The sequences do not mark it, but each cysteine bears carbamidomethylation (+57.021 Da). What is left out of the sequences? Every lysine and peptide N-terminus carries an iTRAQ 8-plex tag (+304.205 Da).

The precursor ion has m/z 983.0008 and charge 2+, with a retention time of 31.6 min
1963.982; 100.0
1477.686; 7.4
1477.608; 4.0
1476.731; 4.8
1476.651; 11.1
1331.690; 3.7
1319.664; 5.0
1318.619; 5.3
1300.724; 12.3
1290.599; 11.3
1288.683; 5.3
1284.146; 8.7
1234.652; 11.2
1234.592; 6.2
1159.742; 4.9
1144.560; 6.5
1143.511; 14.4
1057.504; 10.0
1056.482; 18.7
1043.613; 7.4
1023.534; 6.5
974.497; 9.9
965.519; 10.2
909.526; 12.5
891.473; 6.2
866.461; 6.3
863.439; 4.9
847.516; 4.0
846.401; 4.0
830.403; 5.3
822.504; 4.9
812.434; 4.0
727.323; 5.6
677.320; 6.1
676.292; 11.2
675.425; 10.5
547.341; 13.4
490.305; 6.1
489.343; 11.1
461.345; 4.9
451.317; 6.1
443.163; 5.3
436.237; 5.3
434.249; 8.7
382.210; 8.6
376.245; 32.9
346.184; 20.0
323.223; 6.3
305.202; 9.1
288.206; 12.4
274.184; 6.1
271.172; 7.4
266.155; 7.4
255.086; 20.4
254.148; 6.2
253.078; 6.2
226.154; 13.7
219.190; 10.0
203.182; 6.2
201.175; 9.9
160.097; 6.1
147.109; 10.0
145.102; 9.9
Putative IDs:
- ALWFSPPADSQDGGGR - very likely
Modifications: only the fixed ones
Precursor mass error: +8.9 ppm
Taxon: Arachis hypogaea
Observed mass: 1963.987 Da
Annotation: b1 = 376.245, y4 = 346.184, y11 = 1056.482, y12 = 1143.511, b5 = 909.526, y13 = 1290.599, y7 = 676.292, b2 = 489.343, y14 = 1476.651, b3 = 675.425, precursor-NH3^2+ = 974.497, a2 = 461.345, b4 = 822.504

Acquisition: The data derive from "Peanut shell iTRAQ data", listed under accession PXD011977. Biological source: Arachis hypogaea. Conditions of this sample: run type: fraction series; material: shell; extract: high-pH reversed-phase peptide fraction; itraq channels: mixed treatment conditions. Digestion protease: trypsin. Spectra were acquired on TripleTOF 5600.